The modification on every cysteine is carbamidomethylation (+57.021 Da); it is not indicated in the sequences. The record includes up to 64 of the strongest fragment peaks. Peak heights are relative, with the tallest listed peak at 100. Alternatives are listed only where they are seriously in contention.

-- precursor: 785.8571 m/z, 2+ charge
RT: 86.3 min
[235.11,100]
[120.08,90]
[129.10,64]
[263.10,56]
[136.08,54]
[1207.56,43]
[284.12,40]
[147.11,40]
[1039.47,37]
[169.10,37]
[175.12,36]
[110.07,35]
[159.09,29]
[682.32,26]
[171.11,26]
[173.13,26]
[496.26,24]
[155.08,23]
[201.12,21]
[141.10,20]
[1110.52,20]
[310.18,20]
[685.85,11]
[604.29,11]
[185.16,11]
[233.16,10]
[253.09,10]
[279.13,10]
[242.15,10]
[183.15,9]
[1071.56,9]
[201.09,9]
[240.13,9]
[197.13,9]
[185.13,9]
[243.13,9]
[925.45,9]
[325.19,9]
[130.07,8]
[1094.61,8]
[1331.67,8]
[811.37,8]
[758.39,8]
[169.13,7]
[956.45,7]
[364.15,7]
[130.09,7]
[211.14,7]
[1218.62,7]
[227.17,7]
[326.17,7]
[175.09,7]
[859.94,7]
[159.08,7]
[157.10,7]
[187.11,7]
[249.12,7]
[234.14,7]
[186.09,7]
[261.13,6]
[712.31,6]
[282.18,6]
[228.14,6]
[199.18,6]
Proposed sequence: DFTPADLEGEWYK
Confidence: 0.99
Modifications: none
Molecular formula: C73H99N15O24
Mass error: +0.6 ppm
Bond coverage: 9 of 12
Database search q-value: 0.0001
Residues the ladder does not order: D1-F2, D6-L7, G9-E10
What each peak is: {"immonium F": 120.08, "y1-H2O": 129.10, "y1-NH3": 130.09, "immonium Y": 136.08, "internal PA-CO": 141.10, "y1": 147.11, "immonium W": 159.09, "internal PA": 169.10, "a2": 235.11, "internal LE": 243.13, "internal FT": 249.12, "b2": 263.10, "internal PAD": 284.12, "y2": 310.18, "b3": 364.15, "y3": 496.26, "y10^2": 604.29, "y5": 682.32, "y6": 811.37, "y8": 1039.47, "y9": 1110.52, "y10": 1207.56}

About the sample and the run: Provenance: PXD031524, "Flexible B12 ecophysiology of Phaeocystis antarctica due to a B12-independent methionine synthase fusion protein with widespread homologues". The origin of the sample is Phaeocystis antarctica. The digesting enzyme was trypsin. What were the spectra measured on? Q Exactive.